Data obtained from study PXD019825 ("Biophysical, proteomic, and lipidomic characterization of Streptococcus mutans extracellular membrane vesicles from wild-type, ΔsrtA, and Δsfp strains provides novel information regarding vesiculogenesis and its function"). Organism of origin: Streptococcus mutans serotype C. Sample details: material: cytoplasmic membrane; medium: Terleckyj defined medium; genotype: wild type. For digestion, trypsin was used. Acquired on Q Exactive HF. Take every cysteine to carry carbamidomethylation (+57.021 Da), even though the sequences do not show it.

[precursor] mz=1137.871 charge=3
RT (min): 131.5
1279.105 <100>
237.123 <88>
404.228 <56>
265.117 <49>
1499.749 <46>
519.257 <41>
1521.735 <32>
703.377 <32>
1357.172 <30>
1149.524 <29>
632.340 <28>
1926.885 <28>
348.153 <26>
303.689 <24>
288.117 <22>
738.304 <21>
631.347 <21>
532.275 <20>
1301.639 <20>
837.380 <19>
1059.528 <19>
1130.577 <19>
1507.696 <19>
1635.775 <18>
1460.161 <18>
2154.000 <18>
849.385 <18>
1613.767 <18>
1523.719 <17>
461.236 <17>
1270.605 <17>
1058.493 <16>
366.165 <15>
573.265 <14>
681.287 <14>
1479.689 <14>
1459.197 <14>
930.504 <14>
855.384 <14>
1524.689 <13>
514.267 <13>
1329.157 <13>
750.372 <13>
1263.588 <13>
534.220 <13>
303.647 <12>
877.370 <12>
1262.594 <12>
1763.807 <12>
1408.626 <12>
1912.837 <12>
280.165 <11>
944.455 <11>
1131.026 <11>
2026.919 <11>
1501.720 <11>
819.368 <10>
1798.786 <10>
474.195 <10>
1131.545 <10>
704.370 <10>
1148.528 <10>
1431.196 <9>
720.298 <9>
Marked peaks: -
Matches: unknown
Measured neutral mass: 3410.591 Da